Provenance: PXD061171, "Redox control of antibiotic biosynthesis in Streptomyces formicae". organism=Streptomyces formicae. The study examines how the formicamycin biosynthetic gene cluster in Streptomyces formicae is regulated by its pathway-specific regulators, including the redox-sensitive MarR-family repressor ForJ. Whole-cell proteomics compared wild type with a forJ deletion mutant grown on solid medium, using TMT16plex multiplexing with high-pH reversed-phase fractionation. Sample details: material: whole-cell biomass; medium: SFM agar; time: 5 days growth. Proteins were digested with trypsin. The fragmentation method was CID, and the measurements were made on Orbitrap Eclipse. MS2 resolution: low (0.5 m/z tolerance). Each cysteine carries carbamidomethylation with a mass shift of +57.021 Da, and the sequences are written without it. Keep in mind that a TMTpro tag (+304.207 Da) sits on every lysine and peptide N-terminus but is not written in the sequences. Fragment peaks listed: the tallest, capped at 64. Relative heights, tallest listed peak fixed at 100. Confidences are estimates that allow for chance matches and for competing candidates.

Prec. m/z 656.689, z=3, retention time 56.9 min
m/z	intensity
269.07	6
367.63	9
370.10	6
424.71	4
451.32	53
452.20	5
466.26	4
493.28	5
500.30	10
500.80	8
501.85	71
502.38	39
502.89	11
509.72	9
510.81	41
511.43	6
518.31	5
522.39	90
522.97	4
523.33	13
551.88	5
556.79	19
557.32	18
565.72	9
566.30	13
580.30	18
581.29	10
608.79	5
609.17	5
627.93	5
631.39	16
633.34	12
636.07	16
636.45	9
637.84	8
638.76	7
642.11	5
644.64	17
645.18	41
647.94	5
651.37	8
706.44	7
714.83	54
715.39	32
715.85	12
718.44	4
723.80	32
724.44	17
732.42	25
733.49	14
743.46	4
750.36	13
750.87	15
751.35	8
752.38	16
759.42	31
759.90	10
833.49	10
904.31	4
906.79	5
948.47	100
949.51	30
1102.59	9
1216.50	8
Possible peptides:
1) NVLSDDPGNTEAK, 99%
Formula: C71[13C]14H140N18[15N]4O30
Calculated mass: 1967.0457 Da
Bonds covered: 10 of 12
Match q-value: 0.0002
Taxon: Streptomyces formicae
Order taken from the database: N1-V2, P7-G8
Peak labels: 948.47 [b6], 522.39 [y2], 501.85 [y7-18^2], 714.83 [b11-18^2], 451.32 [y1], 510.81 [y7^2], 723.80 [b11^2], 759.42 [b12^2], 949.51 [b6 iso1], 752.38 [y4], 631.39 [b3], 750.36 [b12-18^2], 633.34 [y3-18], 833.49 [b5], 500.30 [b2-18], 1102.59 [b8], 651.37 [y3], 1216.50 [b9], 551.88 [b8^2], 518.31 [b2], 452.20 [y1 iso1], 608.79 [b9^2], 718.44 [b4]